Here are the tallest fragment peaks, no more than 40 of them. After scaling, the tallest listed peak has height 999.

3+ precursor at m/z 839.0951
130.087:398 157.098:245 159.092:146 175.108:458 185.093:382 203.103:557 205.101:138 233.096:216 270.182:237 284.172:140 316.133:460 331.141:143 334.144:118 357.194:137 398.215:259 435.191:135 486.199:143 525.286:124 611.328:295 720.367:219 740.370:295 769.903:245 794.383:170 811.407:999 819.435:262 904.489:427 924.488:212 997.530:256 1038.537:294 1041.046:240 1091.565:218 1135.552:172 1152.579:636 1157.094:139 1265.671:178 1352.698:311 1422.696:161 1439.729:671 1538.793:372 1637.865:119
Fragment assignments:
y2	284.172
y3	398.215
y5	611.328
y6	740.370
y7	811.407
y8	924.488
y9	1038.537
y10	1152.579
y11	1265.671
y12	1352.698
y13	1439.729
y13^2	720.367
y14	1538.793
y14^2	769.903
y15	1637.865
y15^2	819.435
y17^2	904.489
y18^2	997.530
y19^2	1041.046
y20^2	1091.565
y21^2	1157.094
b2	203.103
b3	334.144
b4	435.191
y1-NH3	130.087
y7-NH3	794.383
y10-NH3	1135.552
y13-NH3	1422.696
b2-H2O	185.093
b3-H2O	316.133
a2	175.108
internal TM-CO	205.101
internal TM	233.096
internal GLV	270.182
internal SWG	331.141
internal WGL	357.194
immonium W	159.092
Putative peptide: TTMTSWGLVVSSINNIAENVNHK - 99%
Modified residues: none
Theoretical neutral mass: 2514.2537 Da
Share of listed intensity explained: 95%
From protein: Cobalamin binding intrinsic factor (CBLIF, P27352)
Taxon: Homo sapiens
Observed mass: 2514.263 Da
Residues the ladder does not order: G7-L8, N19-V20, H22-K23

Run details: The sample originates from Homo sapiens. Spectra were acquired by HCD fragmentation.